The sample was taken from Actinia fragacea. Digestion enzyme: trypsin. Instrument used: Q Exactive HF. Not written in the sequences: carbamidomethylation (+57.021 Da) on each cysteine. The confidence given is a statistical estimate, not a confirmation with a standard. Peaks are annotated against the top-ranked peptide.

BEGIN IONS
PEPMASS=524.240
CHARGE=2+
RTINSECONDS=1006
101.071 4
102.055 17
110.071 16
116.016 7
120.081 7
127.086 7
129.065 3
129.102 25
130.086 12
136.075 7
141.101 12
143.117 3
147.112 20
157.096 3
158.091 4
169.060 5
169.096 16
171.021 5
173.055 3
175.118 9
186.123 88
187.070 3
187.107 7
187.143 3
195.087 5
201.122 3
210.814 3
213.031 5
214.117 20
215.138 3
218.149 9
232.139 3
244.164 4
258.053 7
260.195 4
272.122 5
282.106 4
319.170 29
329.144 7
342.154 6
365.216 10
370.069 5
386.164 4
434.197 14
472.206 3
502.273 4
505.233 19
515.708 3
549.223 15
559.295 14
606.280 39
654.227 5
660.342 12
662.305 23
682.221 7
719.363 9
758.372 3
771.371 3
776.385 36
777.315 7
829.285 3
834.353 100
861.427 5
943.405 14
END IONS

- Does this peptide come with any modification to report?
  No reportable modification.

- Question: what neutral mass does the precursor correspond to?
  Neutral mass: 1046.465 Da; formula: (m/z − 1.00728) × 2.

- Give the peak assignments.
  129.102 internal VG-28; 157.096 internal VG; 158.091 y1-17; 173.055 internal GD; 175.118 y1; 186.123 a2; 214.117 b2; 232.139 y2; 272.122 internal VGD; 319.170 y3; 386.164 b4; 434.197 y4; 549.223 y5; 662.305 y6; 834.353 y8

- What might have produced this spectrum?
  NVGDIDDSGR (confident, 99%)

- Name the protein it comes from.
  40S ribosomal protein S21 (LOC116293629, A0A6P8HPF4, Actinia tenebrosa), residues 35 to 44.